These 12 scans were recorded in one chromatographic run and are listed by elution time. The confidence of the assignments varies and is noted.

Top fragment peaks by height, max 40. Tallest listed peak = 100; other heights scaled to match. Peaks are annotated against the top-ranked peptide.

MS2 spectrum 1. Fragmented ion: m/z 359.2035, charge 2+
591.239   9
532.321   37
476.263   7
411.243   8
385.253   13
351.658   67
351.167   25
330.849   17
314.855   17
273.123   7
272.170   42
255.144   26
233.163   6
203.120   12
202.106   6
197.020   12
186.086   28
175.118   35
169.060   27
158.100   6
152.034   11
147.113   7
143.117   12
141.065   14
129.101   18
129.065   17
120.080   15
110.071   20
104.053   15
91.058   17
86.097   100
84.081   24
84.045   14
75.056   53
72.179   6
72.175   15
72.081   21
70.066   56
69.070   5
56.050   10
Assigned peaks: -
Putative peptide: none found

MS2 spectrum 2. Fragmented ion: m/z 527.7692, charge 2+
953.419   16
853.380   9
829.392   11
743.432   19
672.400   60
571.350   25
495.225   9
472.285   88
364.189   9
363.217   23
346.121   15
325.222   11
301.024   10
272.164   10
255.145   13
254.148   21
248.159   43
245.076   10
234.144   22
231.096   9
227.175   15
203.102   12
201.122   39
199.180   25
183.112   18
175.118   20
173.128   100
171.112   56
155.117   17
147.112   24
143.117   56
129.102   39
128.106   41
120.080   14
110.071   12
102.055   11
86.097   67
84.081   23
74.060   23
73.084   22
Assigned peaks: -
Putative peptide: no peptide assigned

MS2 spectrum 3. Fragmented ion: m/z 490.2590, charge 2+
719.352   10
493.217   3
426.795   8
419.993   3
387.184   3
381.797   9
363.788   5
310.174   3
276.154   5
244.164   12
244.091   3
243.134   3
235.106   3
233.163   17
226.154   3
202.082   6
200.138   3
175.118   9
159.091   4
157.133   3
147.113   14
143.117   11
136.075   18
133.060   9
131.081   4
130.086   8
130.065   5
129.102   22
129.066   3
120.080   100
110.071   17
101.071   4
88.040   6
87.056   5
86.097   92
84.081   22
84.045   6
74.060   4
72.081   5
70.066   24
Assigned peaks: 147.113 (y1 +K), 276.154 (y2 +E), 719.352 (y6), 129.102 (y1-H2O), 130.086 (y1-NH3), 387.184 (y3-H2O), 233.163 (a2), 202.082 (int(SN)), 235.106 (int(FS)), 243.134 (int(LE)), 84.045 (immonium E-H2O), 84.081 (immonium K-NH3), 86.097 (immonium L/I), 87.056 (immonium N), 120.080 (immonium F)
Putative peptide: IFSNLEEK
Confidence in the match: 0.30
Other candidates: other - 0.70

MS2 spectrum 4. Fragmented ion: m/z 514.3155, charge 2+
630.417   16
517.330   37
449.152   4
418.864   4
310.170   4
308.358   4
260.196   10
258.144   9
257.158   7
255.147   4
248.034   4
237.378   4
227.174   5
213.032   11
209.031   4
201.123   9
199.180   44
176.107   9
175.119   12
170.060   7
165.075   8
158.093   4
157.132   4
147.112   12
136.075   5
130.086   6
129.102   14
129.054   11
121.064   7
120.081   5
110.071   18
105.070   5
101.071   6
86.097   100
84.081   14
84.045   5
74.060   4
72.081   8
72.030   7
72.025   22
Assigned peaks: -
Putative peptide: unassigned

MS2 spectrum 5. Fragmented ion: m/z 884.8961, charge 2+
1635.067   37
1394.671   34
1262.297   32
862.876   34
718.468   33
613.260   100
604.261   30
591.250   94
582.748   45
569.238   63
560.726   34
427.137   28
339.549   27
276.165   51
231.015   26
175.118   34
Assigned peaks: 175.118 (y1 +R), 276.165 (y2 +T), 604.261 (b5)
Putative peptide: GWM[+15.9949]RGGGEEFLPC[+57.0215]TR
Confidence in the match: 0.45
Other candidates: other - 0.55

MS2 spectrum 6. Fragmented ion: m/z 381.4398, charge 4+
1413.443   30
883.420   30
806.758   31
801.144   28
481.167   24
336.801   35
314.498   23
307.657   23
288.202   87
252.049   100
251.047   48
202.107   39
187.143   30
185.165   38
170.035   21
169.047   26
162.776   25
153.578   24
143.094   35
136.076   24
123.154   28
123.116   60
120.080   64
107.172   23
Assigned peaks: -
Putative peptide: unassigned

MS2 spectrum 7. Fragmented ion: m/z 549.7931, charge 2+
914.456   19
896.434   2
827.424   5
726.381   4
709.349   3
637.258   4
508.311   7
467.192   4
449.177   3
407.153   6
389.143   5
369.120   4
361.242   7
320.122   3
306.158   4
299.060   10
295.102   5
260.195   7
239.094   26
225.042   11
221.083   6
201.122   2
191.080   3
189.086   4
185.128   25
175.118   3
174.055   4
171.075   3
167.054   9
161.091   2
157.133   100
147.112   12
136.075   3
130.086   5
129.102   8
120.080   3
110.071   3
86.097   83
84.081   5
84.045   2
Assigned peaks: 175.118 (y1 +R), 726.381 (y6), 827.424 (y7 +T), 914.456 (y8 +S), 185.128 (b2 +AL), 709.349 (y6-NH3), 896.434 (y8-H2O), 157.133 (a2), 161.091 (int(ST-CO)), 171.075 (int(ST-H2O)), 189.086 (int(ST)), 201.122 (int(LS)), 86.097 (immonium L/I), 110.071 (immonium H)
Putative peptide: ALSTSVHDLR
Confidence in the match: 0.30
Other candidates: other - 0.70

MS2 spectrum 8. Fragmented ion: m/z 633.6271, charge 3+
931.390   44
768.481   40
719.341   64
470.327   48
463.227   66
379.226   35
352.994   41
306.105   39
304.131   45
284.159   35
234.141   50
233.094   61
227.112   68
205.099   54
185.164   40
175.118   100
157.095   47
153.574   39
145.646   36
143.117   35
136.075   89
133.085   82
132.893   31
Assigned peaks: 175.118 (y1 +R), 463.227 (y5), 719.341 (y8 +GAQ), 233.094 (b2 +TM), 304.131 (b3 +A), 205.099 (a2)
Putative peptide: TMAVMLFEDAAGAQGSGSR
Confidence in the match: 0.90
Modifications: none
Protein's organism: Nitrospira moscoviensis
Order not shown by the fragments: T1-M2, V4-A11, G12-Q14, G15-S18

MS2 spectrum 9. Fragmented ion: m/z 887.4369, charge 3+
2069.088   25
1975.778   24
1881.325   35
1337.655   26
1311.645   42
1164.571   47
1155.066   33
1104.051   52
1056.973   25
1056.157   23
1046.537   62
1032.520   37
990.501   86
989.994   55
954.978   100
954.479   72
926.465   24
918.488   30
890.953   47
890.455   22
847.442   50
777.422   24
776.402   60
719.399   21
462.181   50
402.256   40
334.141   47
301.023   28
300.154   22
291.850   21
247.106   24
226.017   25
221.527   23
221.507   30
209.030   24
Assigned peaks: -
Putative peptide: no confident match

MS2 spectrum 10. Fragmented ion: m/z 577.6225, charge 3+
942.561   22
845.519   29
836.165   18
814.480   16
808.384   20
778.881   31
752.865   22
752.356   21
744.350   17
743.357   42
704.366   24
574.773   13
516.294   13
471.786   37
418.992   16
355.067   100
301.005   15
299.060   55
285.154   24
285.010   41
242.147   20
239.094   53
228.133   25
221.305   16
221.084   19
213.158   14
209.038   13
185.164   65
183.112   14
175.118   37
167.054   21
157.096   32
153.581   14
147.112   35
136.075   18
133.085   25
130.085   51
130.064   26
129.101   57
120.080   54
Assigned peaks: -
Putative peptide: not identified

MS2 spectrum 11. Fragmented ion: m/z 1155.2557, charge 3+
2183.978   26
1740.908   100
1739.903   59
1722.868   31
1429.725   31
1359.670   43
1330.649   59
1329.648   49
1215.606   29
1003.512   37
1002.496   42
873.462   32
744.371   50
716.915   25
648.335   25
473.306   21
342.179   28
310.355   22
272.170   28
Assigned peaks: -
Putative peptide: not identified

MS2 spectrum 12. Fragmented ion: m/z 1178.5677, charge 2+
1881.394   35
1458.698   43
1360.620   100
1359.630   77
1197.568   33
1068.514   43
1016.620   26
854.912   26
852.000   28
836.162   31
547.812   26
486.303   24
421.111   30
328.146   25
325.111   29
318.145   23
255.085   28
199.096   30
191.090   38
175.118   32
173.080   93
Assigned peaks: -
Putative peptide: no peptide assigned

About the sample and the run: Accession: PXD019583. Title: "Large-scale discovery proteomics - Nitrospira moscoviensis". The sample under study is from Nitrospira moscoviensis. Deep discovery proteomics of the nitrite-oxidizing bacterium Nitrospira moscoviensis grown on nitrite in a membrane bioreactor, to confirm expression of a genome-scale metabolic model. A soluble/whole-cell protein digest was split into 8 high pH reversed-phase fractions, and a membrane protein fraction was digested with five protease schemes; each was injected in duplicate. Sample conditions: run type: fraction series; strain: M-1; genome: NZ_CP011801.1; material: cells; medium: NOB mineral salts medium with nitrite; setting: membrane bioreactor, steady state; extract: soluble protein fraction, high pH reversed-phase fractionated; fraction: high pH fraction 8. Digestion was done with trypsin. Acquired on Q Exactive.